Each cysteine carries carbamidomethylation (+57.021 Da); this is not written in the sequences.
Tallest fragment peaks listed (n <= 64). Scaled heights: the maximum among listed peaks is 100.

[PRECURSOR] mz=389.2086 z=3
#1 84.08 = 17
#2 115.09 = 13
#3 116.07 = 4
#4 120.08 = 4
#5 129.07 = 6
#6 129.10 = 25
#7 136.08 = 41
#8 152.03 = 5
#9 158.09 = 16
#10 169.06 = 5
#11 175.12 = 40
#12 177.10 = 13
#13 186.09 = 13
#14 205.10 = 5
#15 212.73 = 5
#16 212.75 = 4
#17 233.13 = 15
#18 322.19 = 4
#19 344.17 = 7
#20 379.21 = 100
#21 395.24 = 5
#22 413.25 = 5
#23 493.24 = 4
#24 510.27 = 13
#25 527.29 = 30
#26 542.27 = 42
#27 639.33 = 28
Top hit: GQKVNPYGFR, 0.99
Chemical formula: C53H80N16O14
Theoretical neutral mass: 1164.6040 Da
Precursor mass error: -0.0 ppm
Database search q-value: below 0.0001
Order not fixed by the main ion series: G1-Q2, K3-V4
Assignments: 84.08 immonium K-17 | 120.08 immonium F | 136.08 immonium Y | 158.09 a2 | 169.06 b2-17 | 175.12 y1 | 177.10 internal GF-28 | 186.09 b2 | 205.10 internal GF | 322.19 y2 | 379.21 y3 | 395.24 b4-18 | 413.25 b4 | 510.27 b5-17 | 527.29 b5 | 542.27 y4 | 639.33 y5

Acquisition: The sample analysed here came from Microbacterium sp. The sample: strain: Viu2A. For digestion, trypsin was used. The instrument used was Q Exactive HF.